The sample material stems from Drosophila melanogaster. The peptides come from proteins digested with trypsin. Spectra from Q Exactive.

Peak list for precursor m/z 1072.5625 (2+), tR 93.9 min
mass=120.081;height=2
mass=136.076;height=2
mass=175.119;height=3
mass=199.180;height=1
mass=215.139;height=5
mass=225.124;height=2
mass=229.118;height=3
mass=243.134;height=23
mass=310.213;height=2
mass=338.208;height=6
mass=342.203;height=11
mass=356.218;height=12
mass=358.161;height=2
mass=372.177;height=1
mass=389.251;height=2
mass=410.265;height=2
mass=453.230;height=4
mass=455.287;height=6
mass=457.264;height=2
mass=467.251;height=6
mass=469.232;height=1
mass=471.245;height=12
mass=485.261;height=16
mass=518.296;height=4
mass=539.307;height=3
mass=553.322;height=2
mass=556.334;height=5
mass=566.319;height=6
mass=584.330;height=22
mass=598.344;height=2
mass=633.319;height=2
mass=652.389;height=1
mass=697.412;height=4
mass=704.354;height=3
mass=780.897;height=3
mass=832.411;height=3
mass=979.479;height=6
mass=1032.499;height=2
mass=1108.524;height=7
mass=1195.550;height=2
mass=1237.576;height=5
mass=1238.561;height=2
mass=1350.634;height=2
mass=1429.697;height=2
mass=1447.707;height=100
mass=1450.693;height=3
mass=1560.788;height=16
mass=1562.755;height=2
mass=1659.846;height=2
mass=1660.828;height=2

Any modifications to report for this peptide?
Nope.

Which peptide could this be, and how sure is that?
ELIEVLPLEEFQADETLR
P(correct): 99%

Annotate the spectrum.
| m/z | ion |
|---|---|
| 175.12 | y1 |
| 389.25 | y3 |
| 518.30 | y4 |
| 633.32 | y5 |
| 704.35 | y6 |
| 832.41 | y7 |
| 979.48 | y8 |
| 1108.52 | y9 |
| 1237.58 | y10 |
| 1350.63 | y11 |
| 1447.71 | y12 |
| 1560.79 | y13 |
| 780.90 | y13^2+ |
| 1659.85 | y14 |
| 243.13 | b2 |
| 356.22 | b3 |
| 485.26 | b4 |
| 584.33 | b5 |
| 697.41 | b6 |
| 1429.70 | y12-H2O |
| 225.12 | b2-H2O |
| 338.21 | b3-H2O |
| 467.25 | b4-H2O |
| 566.32 | b5-H2O |
| 215.14 | a2 |
| 457.26 | a4 |
| 556.33 | a5 |
| 229.12 | internal-EV |
| 310.21 | internal-VLP |
| 342.20 | internal-IEV |
| 372.18 | internal-LEE |
| 455.29 | internal-LIEV |
| 469.23 | internal-PLEE |
| 120.08 | imm. F |

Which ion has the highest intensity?
mz=1447.707; ion=y12; description=the last 12 residues (PLEEFQADETLR), charge 1+

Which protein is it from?
AT05261p (CG31652, Q58CJ1), residues 1900 to 1917.

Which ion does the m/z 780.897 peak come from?
At m/z 780.897 the ion is y13^2+, which denotes the last 13 residues (LPLEEFQADETLR), charge 2+.

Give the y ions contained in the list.
y1, y3, y4, y5, y6, y7, y8, y9, y10, y11, y12, y13 and y14.